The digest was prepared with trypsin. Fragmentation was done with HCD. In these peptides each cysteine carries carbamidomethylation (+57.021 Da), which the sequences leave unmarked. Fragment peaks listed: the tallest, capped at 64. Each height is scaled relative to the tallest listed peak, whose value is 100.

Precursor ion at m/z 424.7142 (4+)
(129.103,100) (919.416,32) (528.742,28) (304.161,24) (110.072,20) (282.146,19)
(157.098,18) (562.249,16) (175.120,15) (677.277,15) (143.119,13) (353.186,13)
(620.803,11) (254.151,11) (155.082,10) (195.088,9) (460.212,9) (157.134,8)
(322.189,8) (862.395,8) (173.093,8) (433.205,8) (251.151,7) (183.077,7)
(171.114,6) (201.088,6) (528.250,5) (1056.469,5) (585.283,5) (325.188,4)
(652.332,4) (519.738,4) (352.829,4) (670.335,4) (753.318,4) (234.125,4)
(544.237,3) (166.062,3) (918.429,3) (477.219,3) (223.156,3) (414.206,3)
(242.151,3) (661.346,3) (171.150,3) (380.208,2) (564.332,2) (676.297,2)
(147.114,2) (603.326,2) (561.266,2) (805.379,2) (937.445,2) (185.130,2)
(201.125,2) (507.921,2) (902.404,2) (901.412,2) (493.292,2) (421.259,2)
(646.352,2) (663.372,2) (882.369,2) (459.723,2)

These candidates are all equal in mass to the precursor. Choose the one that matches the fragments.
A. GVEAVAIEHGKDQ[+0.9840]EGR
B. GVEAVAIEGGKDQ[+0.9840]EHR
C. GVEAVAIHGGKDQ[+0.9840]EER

C, sequence GVEAVAIHGGKDQ[+0.9840]EER.

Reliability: 99%
Ion assignments:
110.072: Imm-H
129.103: a2+
143.119: int AV-CO
157.098: b2+
157.134: int AI-CO
171.114: int AV
173.093: int EA-CO
175.120: y1+
183.077: int EA-H2O
185.130: int AI
195.088: int HG
201.088: int EA
223.156: int IH-CO
242.151: int AVA
251.151: int IH
304.161: y2+
322.189: int AIH
352.829: y9+++
380.208: b8-H2O++
414.206: y11+++
421.259: int VAIH
433.205: y3+
460.212: y8++
519.738: y9-H2O++
528.742: y9++
544.237: y4-H2O+
562.249: y4+
585.283: y10++
620.803: y11++
670.335: y12++
677.277: y5+
805.379: y6+
862.395: y7+
901.412: y8-H2O+
919.416: y8+
1056.469: y9+